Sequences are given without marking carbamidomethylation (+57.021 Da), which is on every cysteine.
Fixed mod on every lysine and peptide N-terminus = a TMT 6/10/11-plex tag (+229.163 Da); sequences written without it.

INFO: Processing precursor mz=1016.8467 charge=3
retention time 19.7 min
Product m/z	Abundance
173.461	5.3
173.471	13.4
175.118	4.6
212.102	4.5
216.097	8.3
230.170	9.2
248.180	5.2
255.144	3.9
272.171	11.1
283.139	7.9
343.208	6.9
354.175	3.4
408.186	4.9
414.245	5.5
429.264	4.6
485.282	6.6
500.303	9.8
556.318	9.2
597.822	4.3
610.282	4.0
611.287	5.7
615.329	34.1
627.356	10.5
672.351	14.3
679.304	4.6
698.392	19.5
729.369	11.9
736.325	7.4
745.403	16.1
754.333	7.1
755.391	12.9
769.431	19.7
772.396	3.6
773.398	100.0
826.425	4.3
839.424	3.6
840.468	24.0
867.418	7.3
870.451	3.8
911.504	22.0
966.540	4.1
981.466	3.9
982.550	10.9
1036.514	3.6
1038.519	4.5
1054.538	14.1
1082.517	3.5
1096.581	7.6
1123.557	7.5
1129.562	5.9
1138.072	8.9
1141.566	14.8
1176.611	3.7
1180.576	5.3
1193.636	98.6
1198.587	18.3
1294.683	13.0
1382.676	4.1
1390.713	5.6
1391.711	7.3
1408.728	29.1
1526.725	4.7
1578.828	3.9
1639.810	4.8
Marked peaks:
175.118 y1 +R
272.171 y2 +P
343.208 y3 +A
414.245 y4 +A
485.282 y5 +A
556.318 y6 +A
627.356 y7 +A
698.392 y8 +A
769.431 y9 +A
840.468 y10 +A
911.504 y11 +A
1096.581 y13 +NA
1193.636 y14 +P
1294.683 y15 +T
1408.728 y16 +N
1578.828 y18 +GI
1138.072 y26++
429.264 b3 +AGA
500.303 b4 +A
615.329 b5 +N[Deamidated]
672.351 b6 +G
773.398 b7 +T
870.451 b8 +P
1054.538 b10 +PS
1141.566 b11 +S
1198.587 b12 +G
1382.676 b14 +PS
1526.725 b16 +SG
1639.810 b17 +I
255.144 y2-NH3
1176.611 y14-NH3
1390.713 y16-H2O
1391.711 y16-NH3
1129.562 y26-NH3++
755.391 b7-H2O
1036.514 b10-H2O
1123.557 b11-H2O
1180.576 b12-H2O
745.403 a7
212.102 int(PN)
216.097 int(NT)
283.139 int(PNA)
354.175 int(PNAA)
230.170 tag ion
Hits: {"AGAAN[Deamidated]GTPPSSGPSSGINTPNAAAAAAAAAAPR picked at isotope +1": "very likely"}
Mods: deamidation on N5 | Elemental formula: C124[13C]4H208N39[15N]O46 | Calculated mass: 3046.5271 Da | Backbone bonds with an ion: 27 of 32 | Protein match: Putative SCP160 protein (CTHT_0044100, G0S906) | Position in protein: 95-127 | Organism: Chaetomium thermophilum | Neutral mass: 3047.518 Da (M+1 peak)

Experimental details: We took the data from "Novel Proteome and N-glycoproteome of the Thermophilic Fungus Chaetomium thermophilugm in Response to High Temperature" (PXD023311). The biological source of the sample is Thermochaetoides thermophila. The proteins were cleaved with trypsin. The fragmentation method was HCD, and the measurements were made on Q Exactive Plus.